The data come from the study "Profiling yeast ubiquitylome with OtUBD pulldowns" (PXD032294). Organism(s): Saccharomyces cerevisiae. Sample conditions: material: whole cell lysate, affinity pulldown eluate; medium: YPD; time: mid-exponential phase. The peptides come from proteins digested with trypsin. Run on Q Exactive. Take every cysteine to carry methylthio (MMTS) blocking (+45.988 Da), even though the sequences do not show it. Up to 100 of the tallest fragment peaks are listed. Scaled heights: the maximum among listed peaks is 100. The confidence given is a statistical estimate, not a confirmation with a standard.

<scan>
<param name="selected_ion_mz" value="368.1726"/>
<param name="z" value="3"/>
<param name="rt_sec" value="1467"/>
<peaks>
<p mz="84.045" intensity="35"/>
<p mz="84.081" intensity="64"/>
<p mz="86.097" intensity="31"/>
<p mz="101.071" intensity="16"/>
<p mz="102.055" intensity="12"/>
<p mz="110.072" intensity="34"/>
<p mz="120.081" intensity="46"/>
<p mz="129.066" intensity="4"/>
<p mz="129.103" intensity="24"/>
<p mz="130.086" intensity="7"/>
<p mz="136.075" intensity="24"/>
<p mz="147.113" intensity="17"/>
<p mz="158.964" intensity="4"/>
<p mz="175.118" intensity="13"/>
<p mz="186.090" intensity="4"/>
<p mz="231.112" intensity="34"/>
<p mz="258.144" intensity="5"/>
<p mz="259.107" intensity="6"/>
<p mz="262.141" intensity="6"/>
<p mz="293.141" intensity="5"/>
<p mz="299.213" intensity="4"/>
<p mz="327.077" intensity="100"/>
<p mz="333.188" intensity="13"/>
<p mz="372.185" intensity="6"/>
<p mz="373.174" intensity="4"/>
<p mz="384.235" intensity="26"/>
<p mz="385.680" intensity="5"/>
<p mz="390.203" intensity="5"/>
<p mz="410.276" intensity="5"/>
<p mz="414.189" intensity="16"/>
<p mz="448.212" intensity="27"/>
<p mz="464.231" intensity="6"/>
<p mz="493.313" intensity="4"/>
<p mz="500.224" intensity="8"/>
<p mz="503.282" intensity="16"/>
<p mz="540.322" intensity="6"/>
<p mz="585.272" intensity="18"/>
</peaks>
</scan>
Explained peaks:
175.118  y1
333.188  y3
448.212  y4
585.272  y5
293.141  y5²⁺
385.680  y7²⁺
414.189  y8²⁺
259.107  b2-NH3
500.224  b5-H2O
101.071  a1
84.045  immonium Q-NH3
110.072  immonium H
120.081  immonium F
Proposed peptide: QFGGQHDASR (confident, 99%)
Modified residues: none
Formula: C45H67N17O16
Mass error: +0.7 ppm
Explained intensity: 37%
Bond coverage: 6 of 9
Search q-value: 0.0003
Organism: Saccharomyces cerevisiae
Measured neutral mass: 1101.496 Da
Order not fixed by the main ion series: Q1-F2, G4-Q5, A8-S9